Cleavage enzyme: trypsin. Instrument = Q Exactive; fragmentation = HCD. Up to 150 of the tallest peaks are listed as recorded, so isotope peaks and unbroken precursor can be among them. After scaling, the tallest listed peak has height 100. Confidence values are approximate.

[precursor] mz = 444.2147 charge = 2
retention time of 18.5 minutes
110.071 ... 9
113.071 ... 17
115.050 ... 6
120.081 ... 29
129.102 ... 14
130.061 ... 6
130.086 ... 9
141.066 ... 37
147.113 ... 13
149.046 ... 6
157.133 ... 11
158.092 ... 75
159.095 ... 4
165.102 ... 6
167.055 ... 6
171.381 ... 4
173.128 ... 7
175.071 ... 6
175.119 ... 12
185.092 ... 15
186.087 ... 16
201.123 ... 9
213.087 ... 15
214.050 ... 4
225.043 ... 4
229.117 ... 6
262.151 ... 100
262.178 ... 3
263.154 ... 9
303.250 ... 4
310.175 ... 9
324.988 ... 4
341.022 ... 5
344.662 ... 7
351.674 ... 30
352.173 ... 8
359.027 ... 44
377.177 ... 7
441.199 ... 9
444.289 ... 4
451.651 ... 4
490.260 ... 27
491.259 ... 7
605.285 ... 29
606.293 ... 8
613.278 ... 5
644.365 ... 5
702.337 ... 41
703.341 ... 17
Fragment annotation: 158.092 a(2), 159.095 a(2) 13C, 175.119 y(1), 185.092 int PD-CO, 186.087 b(2), 201.123 int DL-CO, 213.087 int PD, 229.117 int DL, 262.151 y(2), 263.154 y(2) 13C, 351.674 y(6)²⁺, 352.173 y(6)²⁺ 13C, 377.177 y(3), 441.199 int PDLD, 490.260 y(4), 491.259 y(4) 13C, 605.285 y(5), 606.293 y(5) 13C, 702.337 y(6), 703.341 y(6) 13C
Putative peptide: NAPDLDSR
P(correct): 0.99
Chemical formula: C35H58N12O15
Monoisotopic mass: 886.4145 Da
Bond coverage: 6 of 7
Measured neutral mass: 886.415 Da
Order not shown by the fragments: N1-A2